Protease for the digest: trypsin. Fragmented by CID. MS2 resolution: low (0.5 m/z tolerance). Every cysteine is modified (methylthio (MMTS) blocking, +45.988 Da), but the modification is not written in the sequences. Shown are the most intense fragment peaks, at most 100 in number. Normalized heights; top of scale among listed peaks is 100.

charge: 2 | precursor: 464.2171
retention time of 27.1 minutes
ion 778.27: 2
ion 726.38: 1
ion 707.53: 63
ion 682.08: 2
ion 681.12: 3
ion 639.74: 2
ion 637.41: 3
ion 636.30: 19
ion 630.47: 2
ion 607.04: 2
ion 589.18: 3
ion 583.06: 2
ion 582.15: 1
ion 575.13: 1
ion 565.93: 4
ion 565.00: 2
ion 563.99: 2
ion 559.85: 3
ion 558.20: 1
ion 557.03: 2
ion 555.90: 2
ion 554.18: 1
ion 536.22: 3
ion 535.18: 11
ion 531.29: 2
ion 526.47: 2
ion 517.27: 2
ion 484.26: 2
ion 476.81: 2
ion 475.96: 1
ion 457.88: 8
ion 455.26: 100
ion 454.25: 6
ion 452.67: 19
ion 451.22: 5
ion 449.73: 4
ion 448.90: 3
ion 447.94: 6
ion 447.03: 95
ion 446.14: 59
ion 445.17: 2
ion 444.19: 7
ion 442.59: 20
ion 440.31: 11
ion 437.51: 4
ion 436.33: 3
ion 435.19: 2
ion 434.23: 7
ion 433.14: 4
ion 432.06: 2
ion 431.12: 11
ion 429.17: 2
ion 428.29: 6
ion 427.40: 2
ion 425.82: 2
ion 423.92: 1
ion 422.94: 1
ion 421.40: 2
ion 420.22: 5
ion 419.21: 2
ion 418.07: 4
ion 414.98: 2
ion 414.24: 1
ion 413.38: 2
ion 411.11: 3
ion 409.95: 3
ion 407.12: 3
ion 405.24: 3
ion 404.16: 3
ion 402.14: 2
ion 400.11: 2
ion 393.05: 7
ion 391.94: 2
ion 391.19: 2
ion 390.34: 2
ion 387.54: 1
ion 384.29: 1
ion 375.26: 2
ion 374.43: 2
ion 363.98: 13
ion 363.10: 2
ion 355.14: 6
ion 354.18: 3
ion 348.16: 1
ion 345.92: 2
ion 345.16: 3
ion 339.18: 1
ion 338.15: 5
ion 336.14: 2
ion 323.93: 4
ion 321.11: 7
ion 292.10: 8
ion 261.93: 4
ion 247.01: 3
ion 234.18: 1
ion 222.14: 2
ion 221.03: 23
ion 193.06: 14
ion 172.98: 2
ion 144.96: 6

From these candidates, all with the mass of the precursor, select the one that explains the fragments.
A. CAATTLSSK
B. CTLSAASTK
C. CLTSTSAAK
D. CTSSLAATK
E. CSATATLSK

A fits best.

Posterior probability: 0.99
Labelled peaks: 321.11 -> y3, 434.23 -> y4, 535.18 -> y5, 636.30 -> y6, 707.53 -> y7, 221.03 -> b2, 292.10 -> b3, 393.05 -> b4, 589.18 -> b6-18, 193.06 -> a2, 455.26 -> precursor-18^2, 435.19 -> y4+i, 536.22 -> y5+i, 637.41 -> y6+i